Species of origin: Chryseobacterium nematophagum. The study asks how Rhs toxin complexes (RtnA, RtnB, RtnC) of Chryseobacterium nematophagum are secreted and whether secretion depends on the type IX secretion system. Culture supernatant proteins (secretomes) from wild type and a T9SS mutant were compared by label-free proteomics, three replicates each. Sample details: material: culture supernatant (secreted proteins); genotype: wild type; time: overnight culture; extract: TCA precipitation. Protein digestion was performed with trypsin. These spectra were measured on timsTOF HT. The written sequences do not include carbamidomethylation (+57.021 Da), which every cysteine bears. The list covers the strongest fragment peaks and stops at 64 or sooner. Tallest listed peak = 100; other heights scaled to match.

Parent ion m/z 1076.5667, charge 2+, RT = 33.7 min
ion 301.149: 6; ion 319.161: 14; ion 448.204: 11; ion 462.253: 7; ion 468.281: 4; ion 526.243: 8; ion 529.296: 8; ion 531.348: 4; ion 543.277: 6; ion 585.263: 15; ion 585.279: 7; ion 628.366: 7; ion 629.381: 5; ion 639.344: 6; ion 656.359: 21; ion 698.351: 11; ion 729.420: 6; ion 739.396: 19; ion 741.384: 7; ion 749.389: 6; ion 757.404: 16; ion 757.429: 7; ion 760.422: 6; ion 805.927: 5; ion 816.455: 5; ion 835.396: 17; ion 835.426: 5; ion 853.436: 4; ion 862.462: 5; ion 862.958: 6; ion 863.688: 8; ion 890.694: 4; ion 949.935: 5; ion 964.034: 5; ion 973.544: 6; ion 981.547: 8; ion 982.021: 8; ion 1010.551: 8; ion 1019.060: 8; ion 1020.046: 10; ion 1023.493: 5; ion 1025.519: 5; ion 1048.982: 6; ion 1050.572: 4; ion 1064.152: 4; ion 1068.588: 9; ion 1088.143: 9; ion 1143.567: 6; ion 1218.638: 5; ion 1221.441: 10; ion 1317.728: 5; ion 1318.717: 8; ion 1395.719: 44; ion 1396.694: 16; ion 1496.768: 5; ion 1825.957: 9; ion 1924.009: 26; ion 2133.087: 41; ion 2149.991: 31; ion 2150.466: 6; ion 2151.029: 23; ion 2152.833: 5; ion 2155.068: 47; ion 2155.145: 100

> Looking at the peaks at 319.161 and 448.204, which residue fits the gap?
With a residue mass of 129.043, glutamate (E) matches the gap of 129.043.

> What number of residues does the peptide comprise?
20 amino acid residues.

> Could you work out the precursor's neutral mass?
Evaluating 2 × (m/z − 1.00728) gives 2151.119 Da.

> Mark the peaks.
y3-H2O at 301.149, y3 at 319.161, y4 at 448.204, b5-NH3 at 526.243, b5 at 543.277, y5 at 585.263, a6 at 628.366, b6-NH3 at 639.344, b6 at 656.359, y6 at 698.351, b7-H2O at 739.396, b7 at 757.404, y7 at 835.396, y16-H2O(2+) at 853.436, y16(2+) at 862.462, y16(2+) isotope at 862.958, b18(2+) at 981.547, b10 at 1010.551, b12 at 1218.638, b13 at 1317.728, y13 at 1395.719, y14 at 1496.768, y18 at 1924.009

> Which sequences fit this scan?
LDVTNLTPGVHAVHIHEKGD
Certainty: very strong, 99%